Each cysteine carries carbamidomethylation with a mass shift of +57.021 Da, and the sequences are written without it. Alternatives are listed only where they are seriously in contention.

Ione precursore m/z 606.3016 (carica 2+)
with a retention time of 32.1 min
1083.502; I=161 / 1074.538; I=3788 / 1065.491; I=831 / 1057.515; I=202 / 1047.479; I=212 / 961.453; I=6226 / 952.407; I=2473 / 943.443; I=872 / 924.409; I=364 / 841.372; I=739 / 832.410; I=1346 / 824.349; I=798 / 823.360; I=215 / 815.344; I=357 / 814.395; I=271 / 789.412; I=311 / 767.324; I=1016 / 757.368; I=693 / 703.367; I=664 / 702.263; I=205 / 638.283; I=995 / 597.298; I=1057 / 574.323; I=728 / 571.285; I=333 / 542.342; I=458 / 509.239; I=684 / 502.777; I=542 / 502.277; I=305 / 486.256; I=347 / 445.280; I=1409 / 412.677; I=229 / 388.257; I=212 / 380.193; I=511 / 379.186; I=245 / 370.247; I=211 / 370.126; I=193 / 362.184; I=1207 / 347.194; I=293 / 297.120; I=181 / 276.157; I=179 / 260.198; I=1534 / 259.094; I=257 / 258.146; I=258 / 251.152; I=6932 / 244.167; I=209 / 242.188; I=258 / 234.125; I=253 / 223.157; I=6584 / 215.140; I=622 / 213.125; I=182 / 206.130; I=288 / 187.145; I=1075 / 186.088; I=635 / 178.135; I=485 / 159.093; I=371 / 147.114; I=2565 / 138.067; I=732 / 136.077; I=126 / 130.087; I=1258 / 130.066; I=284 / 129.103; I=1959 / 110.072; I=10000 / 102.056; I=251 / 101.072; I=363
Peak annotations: no ion series assigned
Suggested sequence: no confident match
Neutral mass: 1210.589 Da

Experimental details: Source organism: Homo sapiens. Sample details: material: saliva; clinical group: healthy; fraction: 1. Cleaved with trypsin. Fragmentation | HCD.